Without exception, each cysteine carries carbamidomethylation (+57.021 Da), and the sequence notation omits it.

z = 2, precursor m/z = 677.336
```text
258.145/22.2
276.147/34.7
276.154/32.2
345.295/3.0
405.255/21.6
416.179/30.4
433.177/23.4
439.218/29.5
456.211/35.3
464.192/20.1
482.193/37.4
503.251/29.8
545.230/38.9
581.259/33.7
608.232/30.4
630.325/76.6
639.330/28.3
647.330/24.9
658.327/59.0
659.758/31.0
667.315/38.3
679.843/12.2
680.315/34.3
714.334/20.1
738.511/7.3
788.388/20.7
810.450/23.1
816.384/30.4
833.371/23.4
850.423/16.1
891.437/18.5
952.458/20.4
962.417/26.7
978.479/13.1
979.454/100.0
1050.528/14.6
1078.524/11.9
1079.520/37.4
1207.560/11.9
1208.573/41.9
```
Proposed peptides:
* GRDSEIGTYVEK: almost certain
Molecular formula: C57H92N16O22
Monoisotopic mass: 1352.6572 Da
Bond coverage: 7 of 11
Residues whose order the peaks leave open: G1-E5
Fragment ions:
```text
258.145/22.2 y2-H2O
276.147/34.7 unassigned
276.154/32.2 y2
345.295/3.0 unassigned
405.255/21.6 unassigned
416.179/30.4 unassigned
433.177/23.4 unassigned
439.218/29.5 unassigned
456.211/35.3 unassigned
464.192/20.1 unassigned
482.193/37.4 unassigned
503.251/29.8 unassigned
545.230/38.9 b5
581.259/33.7 unassigned
608.232/30.4 unassigned
630.325/76.6 a6
639.330/28.3 y5
647.330/24.9 unassigned
658.327/59.0 b6
659.758/31.0 unassigned
667.315/38.3 unassigned
679.843/12.2 unassigned
680.315/34.3 unassigned
714.334/20.1 unassigned
738.511/7.3 unassigned
788.388/20.7 a8
810.450/23.1 unassigned
816.384/30.4 b8
833.371/23.4 unassigned
850.423/16.1 unassigned
891.437/18.5 unassigned
952.458/20.4 unassigned
962.417/26.7 b9-NH3
978.479/13.1 unassigned
979.454/100.0 b9
1050.528/14.6 a10
1078.524/11.9 b10
1079.520/37.4 unassigned
1207.560/11.9 b11
1208.573/41.9 unassigned
```

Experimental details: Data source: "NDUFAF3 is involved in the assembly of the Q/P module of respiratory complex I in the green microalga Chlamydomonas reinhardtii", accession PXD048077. Derived from Chlamydomonas reinhardtii. Recorded for this sample: material: purified mitochondria; extract: immunoprecipitation eluate. Proteins were subjected to digestion with trypsin. The mass spectrometer used for acquisition was Q Exactive.